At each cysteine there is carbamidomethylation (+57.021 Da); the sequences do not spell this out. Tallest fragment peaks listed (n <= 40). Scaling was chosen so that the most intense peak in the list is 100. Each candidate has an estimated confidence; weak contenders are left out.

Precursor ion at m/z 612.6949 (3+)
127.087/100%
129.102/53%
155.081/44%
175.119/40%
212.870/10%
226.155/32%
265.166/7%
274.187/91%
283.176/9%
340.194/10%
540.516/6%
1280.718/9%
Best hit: GPKGELTLTVARPIEVR
Chance of being right: 90%
Formula: C81H142N24O24 | Calculated mass: 1835.0629 Da | Mass error: -0.0 ppm | Explained intensity: 81% | Cleavages seen: 5 of 16 | Stretches of unproven order: G1-P2, E5-E15
Labelled peaks: 127.087 a2, 155.081 b2, 175.119 y1, 226.155 int(PK), 265.166 b3-18, 274.187 y2, 283.176 b3, 340.194 b4

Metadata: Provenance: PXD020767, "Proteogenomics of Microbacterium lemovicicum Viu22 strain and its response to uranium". Source species: Microbacterium sp. LEw-1055. Shotgun proteomics of the bacterium Microbacterium lemovicicum Viu22 exposed to 10 µM uranyl nitrate versus an untreated control, sampled at 30 min, 4 h and 24 h. Proteins were identified against a database derived from the strain's complete genome. Conditions of this sample: strain: Viu22. Digest: trypsin. The measurements were made on Q Exactive HF.